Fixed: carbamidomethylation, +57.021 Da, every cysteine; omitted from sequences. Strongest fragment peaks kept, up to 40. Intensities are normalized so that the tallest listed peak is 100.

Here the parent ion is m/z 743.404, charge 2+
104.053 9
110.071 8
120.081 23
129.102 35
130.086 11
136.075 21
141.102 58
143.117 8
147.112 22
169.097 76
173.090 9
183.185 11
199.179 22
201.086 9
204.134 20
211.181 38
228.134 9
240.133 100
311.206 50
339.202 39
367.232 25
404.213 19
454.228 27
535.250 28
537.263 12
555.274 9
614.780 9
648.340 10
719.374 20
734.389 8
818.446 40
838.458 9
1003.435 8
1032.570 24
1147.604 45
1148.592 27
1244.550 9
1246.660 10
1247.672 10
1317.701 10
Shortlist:
1. PAAVDTIVAIMAEGK (confidence 99%)
PTMs: none; Chemical formula: C65H112N16O21S; Monoisotopic mass: 1484.7909 Da; Backbone bonds with an ion: 12 of 14; Source protein: Malignant T-cell-amplified sequence 1 (MCTS1, Q9ULC4); Position in protein: 125-139; Organism: Homo sapiens
Peaks accounted for: 147.112 (y1) | 204.134 (y2) | 404.213 (y4) | 535.250 (y5) | 648.340 (y6) | 719.374 (y7) | 818.446 (y8) | 1032.570 (y10) | 1147.604 (y11) | 1246.660 (y12) | 1317.701 (y13) | 169.097 (b2) | 240.133 (b3) | 339.202 (b4) | 454.228 (b5) | 555.274 (b6) | 838.458 (b9) | 129.102 (y1-H2O) | 130.086 (y1-NH3) | 537.263 (b6-H2O) | 141.102 (a2) | 311.206 (a4) | 734.389 (parent-H2O++) | 173.090 (int AE-CO) | 201.086 (int AE) | 104.053 (Imm-M) | 1247.672 (y12 13C)

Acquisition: This one is from Homo sapiens. Conditions of this sample: strain: K562; treatment: none (nuclear proteome); extract: nuclear extract, FASP digest; method: label-free, SAX fractionation; fraction: SAX pH 3. Fragmented using HCD.